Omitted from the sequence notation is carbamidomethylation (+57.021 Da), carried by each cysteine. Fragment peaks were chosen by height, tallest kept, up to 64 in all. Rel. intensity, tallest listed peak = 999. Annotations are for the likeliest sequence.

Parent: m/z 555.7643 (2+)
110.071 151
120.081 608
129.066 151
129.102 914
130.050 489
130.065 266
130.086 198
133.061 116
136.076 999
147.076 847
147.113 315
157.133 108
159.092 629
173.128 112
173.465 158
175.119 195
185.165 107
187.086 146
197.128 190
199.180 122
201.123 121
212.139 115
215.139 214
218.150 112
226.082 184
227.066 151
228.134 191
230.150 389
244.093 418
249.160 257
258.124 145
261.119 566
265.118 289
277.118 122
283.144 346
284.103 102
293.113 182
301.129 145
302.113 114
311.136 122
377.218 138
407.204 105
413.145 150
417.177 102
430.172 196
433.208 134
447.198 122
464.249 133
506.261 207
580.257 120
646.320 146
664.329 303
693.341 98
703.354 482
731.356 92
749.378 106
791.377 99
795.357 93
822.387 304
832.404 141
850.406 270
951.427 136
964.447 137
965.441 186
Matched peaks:
mz,ion
120.081,imm. F
129.066,y1-H2O
130.050,y1-NH3
147.076,y1
159.092,imm. W
212.139,b2-H2O
230.150,b2
244.093,y2-NH3
261.119,y2
377.218,b3
430.172,y3-NH3
447.198,y3
506.261,b4
646.320,b6-H2O
664.329,b6
832.404,b7-H2O
850.406,b7
964.447,b8
Plausible peptides:
#1 TKFESAWNQ | 0.99
PTMs: none
Elemental formula: C50H71N13O16
Precursor mass error: -0.1 ppm
Intensity explained: 39%
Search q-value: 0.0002
Measured neutral mass: 1109.514 Da
Stretches of unproven order: T1-K2, S5-A6

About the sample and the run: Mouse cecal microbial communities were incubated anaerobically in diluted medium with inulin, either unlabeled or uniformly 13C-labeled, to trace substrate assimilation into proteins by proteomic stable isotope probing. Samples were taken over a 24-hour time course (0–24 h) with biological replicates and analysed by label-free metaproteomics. Peptides were produced with trypsin as the protease. Measured on Orbitrap Fusion (HCD).